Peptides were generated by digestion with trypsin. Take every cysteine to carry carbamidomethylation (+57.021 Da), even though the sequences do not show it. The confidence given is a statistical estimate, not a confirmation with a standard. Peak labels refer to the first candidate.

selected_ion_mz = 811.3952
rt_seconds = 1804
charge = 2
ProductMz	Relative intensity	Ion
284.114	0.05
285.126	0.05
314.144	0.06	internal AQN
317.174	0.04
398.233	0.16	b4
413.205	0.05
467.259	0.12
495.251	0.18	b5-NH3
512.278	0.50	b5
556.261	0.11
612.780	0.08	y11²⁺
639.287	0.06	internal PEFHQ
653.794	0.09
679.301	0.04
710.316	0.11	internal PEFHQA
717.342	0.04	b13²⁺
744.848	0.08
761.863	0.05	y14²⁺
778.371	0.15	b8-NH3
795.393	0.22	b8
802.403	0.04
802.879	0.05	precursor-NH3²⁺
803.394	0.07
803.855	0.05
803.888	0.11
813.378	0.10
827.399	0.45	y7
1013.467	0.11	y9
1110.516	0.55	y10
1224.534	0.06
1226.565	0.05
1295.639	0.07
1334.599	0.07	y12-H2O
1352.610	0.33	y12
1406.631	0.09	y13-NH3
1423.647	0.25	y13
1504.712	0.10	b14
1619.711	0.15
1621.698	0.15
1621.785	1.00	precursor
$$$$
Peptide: VVAQNPGEPEFHQAV
Chance of being right: 0.99
Next best: none in contention
Modified residues: none | Formula: C72H108N20O23 | Calculated monoisotopic mass: 1620.7896 Da | Precursor mass error: -8.5 ppm | Neutral mass: 1620.776 Da